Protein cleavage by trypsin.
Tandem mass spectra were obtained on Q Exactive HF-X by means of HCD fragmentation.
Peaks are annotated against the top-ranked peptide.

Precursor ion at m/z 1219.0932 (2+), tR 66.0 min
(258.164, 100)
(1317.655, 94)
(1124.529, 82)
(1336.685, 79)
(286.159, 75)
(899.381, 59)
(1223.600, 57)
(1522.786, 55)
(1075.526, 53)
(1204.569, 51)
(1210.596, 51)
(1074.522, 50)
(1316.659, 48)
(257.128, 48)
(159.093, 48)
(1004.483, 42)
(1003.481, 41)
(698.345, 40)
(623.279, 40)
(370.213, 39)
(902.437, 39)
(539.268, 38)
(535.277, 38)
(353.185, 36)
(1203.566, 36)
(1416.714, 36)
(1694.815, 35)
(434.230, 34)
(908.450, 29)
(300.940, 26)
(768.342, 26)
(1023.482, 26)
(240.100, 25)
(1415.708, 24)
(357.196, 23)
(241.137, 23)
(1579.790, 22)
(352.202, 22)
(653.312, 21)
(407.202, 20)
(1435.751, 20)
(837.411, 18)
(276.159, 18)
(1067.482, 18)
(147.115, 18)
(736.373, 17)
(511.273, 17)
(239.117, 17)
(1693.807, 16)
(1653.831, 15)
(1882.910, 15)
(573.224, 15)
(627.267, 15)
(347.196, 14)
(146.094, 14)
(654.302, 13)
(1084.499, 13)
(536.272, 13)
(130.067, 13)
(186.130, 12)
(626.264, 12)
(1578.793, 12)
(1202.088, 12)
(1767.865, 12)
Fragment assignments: 147.12 (y1) | 159.09 (immonium W) | 240.10 (b2) | 276.16 (y2) | 353.19 (b3) | 407.20 (y3) | 511.27 (a4) | 539.27 (b4) | 623.28 (y5) | 654.30 (b5) | 768.34 (b6) | 837.41 (y7) | 908.45 (y8) | 1023.48 (y9) | 1124.53 (y10) | 1223.60 (y11) | 1336.69 (y12) | 1435.75 (y13) | 1522.79 (y14)
Call: (-17.03)-QQLWDNM(+15.99)SVLVTDATLSEMEK
Posterior probability: 0.90
Precursor error: +21.7 ppm | Bonds covered: 17 of 20 | From protein: Bacteriocin immunity protein (KII88_04695, A0AB35FZ65) | Protein positions: 6-26 | Protein's organism: Leuconostoc gelidum | Neutral mass: 2436.172 Da | Stretches of unproven order: Q1-Q2, T15-L16, S17-E18
Another precursor seems to contribute: WVANDGVDYVLEATGFYTSAEK, charge 2, m/z 1218.09; its peaks: 286.16 (b2) | 347.20 (y3) | 357.20 (b3) | 434.23 (y4) | 535.28 (y5) | 698.35 (y6) | 902.44 (y8) | 1003.48 (y9) | 1074.52 (y10) | 1203.57 (y11) | 1316.66 (y12) | 1578.79 (y14) | 1693.81 (y15)